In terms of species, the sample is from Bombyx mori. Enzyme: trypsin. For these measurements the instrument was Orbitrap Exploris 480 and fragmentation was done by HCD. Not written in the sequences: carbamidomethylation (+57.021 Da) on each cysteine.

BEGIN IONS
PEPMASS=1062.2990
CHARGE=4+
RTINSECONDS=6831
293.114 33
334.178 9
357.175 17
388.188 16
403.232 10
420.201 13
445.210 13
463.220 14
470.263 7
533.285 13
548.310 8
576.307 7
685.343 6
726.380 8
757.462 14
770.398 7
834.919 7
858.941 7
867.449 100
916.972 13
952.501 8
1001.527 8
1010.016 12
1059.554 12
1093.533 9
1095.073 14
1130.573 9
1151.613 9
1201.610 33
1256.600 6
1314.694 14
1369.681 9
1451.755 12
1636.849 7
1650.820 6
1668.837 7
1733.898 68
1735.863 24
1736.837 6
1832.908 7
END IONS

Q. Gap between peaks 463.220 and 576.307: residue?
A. A gap of 113.087 fits leucine or isoleucine (L/I), residue mass 113.084.

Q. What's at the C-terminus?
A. R = arginine.

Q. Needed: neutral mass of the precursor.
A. By the relation M = (m/z − 1.00728) × 4, M is 4245.167 Da.

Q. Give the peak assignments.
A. 293.114 b2 | 334.178 int YLG | 357.175 int DQL | 388.188 b3-H2O | 403.232 y3 | 420.201 int PGQH | 445.210 b4-H2O | 463.220 b4 | 470.263 int DQLI | 533.285 int PGQHI | 548.310 a5 | 576.307 b5 | 685.343 b14++ | 726.380 y12++ | 757.462 y6 | 834.919 b17++ | 858.941 y15-NH3++ | 867.449 y15++ | 952.501 y17++ | 1001.527 y8 | 1010.016 y18++ | 1059.554 y19++ | 1095.073 y20++ | 1130.573 y9 | 1151.613 y21++ | 1201.610 y10 | 1314.694 y11 | 1369.681 b14 | 1451.755 y12 | 1636.849 y14 | 1650.820 b17-H2O | 1668.837 b17 | 1733.898 y15

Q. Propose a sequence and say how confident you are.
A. EYLGITAAGVAHADELGYLLAVDAVPGQHIAEEDQLIIDR
Probability: 99%
Other contenders: n/a